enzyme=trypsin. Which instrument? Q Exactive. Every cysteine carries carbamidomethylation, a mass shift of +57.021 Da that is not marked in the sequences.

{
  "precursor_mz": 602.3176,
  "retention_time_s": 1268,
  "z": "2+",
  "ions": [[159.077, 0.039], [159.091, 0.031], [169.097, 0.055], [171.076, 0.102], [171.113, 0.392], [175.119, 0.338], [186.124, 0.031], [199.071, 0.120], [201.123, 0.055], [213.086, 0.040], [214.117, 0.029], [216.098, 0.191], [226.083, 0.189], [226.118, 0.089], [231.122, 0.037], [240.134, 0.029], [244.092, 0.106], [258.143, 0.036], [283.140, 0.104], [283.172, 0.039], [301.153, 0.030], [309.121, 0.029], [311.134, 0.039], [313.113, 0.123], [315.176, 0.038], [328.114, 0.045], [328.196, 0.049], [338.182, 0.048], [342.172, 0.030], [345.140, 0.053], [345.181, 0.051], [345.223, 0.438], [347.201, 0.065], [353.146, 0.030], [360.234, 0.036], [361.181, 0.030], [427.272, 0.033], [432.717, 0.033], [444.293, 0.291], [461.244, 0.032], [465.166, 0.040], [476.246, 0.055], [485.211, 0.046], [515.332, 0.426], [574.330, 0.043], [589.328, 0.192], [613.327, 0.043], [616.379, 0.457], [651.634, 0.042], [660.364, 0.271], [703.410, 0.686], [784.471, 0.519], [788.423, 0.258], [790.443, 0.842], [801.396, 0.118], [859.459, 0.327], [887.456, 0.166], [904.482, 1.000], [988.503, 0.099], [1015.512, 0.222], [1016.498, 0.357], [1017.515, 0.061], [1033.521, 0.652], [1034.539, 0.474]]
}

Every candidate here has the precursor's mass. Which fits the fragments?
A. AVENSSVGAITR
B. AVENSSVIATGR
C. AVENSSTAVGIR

Option C, AVENSSTAVGIR. Ion types: b and y; matched: 7 for A, 7 for B and 10 for C.

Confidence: 99%
Assignments:
175.119	y1
345.223	y3
444.293	y4
515.332	y5
616.379	y6
703.410	y7
790.443	y8
904.482	y9
1033.521	y10
171.113	b2
328.196	y3-NH3
427.272	y4-NH3
887.456	y9-NH3
1015.512	y10-H2O
1016.498	y10-NH3
226.083	EN-H2O internal
244.092	EN internal
Likely also present: TNEAQAIETAR (2+, m/z 602.30): b2 216.098, b3 345.140, y3 347.201, y4 476.246, y5 589.328, y6 660.364, y7 788.423, y8 859.459, y9 988.503